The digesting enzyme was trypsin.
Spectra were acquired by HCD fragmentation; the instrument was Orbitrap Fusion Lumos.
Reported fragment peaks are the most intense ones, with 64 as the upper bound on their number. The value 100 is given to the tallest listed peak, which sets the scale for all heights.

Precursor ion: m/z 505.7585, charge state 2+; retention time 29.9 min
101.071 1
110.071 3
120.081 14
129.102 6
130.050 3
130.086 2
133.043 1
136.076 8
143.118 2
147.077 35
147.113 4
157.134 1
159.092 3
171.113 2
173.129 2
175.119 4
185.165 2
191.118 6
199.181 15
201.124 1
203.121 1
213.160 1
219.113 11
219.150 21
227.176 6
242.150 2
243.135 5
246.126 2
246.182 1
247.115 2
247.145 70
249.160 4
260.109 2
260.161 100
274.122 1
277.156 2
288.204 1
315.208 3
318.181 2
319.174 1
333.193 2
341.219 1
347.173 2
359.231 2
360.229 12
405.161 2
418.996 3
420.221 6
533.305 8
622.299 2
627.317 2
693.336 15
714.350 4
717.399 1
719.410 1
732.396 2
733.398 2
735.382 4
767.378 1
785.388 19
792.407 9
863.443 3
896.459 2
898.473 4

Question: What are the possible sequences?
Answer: FAVC[+57.0215]LTSGR
Match probability: 99%

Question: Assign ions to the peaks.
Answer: 693.336 is y6 | 120.081 is imm(F) | 219.113 is b2 | 792.407 is y7 | 533.305 is y5 | 191.118 is a2 | 420.221 is y4 | 175.119 is y1 | 863.443 is y8 | 347.173 is y6++ | 318.181 is b3 | 319.174 is y3 | 133.043 is imm(C(cam))
Probable second peptide in the scan: LLASYSMVK (2+, m/z 506.28): 147.113 is y1 | 227.176 is b2 | 246.182 is y2 | 627.317 is y5 | 714.350 is y6 | 785.388 is y7 | 898.473 is y8